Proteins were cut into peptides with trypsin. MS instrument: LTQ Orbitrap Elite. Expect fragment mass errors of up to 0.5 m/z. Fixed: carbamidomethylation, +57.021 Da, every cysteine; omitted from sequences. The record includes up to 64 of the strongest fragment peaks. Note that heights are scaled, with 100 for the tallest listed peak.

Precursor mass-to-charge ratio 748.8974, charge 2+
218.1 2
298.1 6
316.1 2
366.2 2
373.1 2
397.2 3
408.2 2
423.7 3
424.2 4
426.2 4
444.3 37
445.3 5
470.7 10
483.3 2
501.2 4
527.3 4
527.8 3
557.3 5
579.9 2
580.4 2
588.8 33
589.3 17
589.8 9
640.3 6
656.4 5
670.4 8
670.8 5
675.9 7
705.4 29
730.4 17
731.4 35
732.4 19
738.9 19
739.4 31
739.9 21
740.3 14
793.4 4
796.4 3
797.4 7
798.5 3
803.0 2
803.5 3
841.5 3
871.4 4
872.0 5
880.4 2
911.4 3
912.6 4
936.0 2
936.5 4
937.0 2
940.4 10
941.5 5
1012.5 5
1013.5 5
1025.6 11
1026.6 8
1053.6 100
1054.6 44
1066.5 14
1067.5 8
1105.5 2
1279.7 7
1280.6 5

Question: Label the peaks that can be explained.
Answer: 218.1 -> y2, 444.3 -> y4, 557.3 -> y5, 841.5 -> y7, 527.3 -> b5, 656.4 -> b6, 793.4 -> b7, 940.4 -> b8, 470.7 -> b8^2+, 1053.6 -> b9, 1279.7 -> b11, 426.2 -> y4-H2O, 912.6 -> a8, 1025.6 -> a9, 739.9 -> p-H2O^2+, 445.3 -> y4 13C, 941.5 -> b8 13C, 1054.6 -> b9 13C, 1280.6 -> b11 13C

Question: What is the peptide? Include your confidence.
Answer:
#1 RGLEAEHFIPEAK 99%

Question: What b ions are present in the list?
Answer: b5, b6, b7, b8, b9 and b11.

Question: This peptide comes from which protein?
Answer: Uncharacterized protein (BAE27_10640, A0A1E7YSI4), residues 88 to 100.